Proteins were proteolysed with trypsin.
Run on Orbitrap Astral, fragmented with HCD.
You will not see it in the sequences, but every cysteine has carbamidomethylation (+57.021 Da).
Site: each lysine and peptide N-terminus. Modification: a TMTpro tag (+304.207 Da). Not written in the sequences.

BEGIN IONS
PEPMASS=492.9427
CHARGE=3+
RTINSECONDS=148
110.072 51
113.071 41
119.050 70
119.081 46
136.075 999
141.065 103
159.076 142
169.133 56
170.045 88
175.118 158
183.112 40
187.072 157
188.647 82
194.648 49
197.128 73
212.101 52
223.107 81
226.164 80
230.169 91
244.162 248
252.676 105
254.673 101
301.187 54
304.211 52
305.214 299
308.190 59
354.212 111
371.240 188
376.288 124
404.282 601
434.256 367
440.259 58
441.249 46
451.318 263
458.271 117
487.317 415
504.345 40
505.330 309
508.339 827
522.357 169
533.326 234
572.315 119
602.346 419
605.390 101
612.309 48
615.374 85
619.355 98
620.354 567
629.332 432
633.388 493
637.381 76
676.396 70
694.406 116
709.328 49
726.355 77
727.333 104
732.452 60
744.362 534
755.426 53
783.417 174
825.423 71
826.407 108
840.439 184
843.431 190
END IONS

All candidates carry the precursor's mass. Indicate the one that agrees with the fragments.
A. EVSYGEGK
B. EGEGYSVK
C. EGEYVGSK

A - EVSYGEGK.

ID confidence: 98%
Assignments:
  451.318 y1
  226.164 y1^2
  508.339 y2
  254.673 y2^2
  637.381 y3
  694.406 y4
  434.256 b1
  533.326 b2
  620.354 b3
  783.417 b4
  840.439 b5
  676.396 y4-18
  602.346 b3-18
  505.330 a2
  755.426 a4
  159.076 GE-28 internal
  187.072 GE internal
  136.075 Imm-Y
  305.214 tag ion